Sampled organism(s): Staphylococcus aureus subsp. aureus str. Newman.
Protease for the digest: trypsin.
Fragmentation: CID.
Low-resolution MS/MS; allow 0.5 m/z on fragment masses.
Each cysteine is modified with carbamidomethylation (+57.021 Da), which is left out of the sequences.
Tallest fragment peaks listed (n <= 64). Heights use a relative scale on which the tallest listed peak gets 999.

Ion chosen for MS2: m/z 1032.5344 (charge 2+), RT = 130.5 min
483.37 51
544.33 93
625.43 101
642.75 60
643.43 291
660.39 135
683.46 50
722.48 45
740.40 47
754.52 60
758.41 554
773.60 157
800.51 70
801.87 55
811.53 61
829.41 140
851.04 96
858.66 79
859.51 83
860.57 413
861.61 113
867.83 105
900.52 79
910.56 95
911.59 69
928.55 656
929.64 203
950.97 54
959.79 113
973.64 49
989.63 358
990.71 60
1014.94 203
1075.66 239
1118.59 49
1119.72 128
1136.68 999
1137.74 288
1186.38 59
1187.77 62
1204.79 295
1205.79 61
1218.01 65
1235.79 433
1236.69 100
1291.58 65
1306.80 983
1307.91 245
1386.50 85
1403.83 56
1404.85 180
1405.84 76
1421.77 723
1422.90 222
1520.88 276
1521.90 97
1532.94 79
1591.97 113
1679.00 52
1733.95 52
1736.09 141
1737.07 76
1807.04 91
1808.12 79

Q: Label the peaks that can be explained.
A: {"660.39": "y6", "773.60": "y7 +I", "860.57": "y8 +S", "989.63": "y9 +E", "1136.68": "y10 +F", "1235.79": "y11 +V", "1306.80": "y12 +A", "1421.77": "y13 +D", "1520.88": "y14 +V", "1591.97": "y15 +A", "1679.00": "y16 +S", "1736.09": "y17 +G", "1807.04": "y18 +A", "544.33": "b6", "643.43": "b7 +V", "758.41": "b8 +D", "829.41": "b9 +A", "928.55": "b10 +V", "1075.66": "b11 +F", "1204.79": "b12 +E", "1291.58": "b13 +S", "1404.85": "b14 +I", "1532.94": "b15 +Q", "1733.95": "b17 +NS", "1118.59": "y10-H2O", "1119.72": "y10-NH3", "1403.83": "y13-H2O", "625.43": "b7-H2O", "740.40": "b8-H2O", "811.53": "b9-H2O", "910.56": "b10-H2O", "1187.77": "b12-NH3", "900.52": "a10", "959.79": "b19²⁺ or y19-H2O²⁺", "861.61": "y8 isotope", "929.64": "b10 isotope", "990.71": "y9 isotope", "1137.74": "y10 isotope", "1205.79": "b12 isotope", "1236.69": "y11 isotope", "1307.91": "y12 isotope", "1405.84": "b14 isotope", "1422.90": "y13 isotope", "1521.90": "y14 isotope", "1737.07": "y17 isotope", "1808.12": "y18 isotope"}

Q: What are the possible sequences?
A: KEAGSAVDAVFESIQNSLAK
Probability correct: 99%

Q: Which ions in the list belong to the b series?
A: b6, b7, b8, b9, b10, b11, b12, b13, b14, b15 and b17.